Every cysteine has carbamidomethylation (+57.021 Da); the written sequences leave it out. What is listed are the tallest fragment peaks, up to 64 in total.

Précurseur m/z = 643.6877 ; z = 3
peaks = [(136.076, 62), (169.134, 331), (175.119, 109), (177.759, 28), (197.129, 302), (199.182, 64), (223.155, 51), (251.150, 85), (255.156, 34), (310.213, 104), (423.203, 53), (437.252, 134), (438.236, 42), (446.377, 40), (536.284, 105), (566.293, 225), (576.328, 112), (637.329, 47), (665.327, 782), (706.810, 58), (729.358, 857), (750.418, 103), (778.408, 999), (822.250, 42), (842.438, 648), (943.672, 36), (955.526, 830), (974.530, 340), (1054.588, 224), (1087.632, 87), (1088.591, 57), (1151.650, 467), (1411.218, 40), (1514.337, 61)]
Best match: HLGDLEIPVILYEVYR [0.99]
Modifications: none
Error: +0.3 ppm
Bond coverage: 12 of 15
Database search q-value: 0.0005
Precursor neutral mass: 1928.041 Da
Stretches of unproven order: H1-L2, G3-D4, V14-Y15
Fragment annotation: 136.08 Y immonium | 169.13 int. PV-CO | 175.12 y1 | 197.13 int. PV | 223.16 a2 | 251.15 b2 | 310.21 int. IPV | 423.20 b4 | 437.25 y3 | 438.24 b8^2 | 536.28 b5 | 566.29 y4 | 576.33 y9^2 | 637.33 a6 | 665.33 b6 | 729.36 y5 | 750.42 a7 | 778.41 b7 | 842.44 y6 | 955.53 y7 | 974.53 b9 | 1054.59 y8 | 1151.65 y9

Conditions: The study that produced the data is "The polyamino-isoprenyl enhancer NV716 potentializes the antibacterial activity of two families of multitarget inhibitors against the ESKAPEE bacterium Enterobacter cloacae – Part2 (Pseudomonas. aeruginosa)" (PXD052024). Species sampled: Pseudomonas aeruginosa BWHPSA046. The sample: strain: PAO1; material: total cell lysate; extract: streptavidin enrichment of desthiobiotin-clicked proteins. Digestion: trypsin. The spectra were recorded on Q Exactive Plus. Where isotope peaks gave a fragment's charge, it was converted to its singly charged m/z.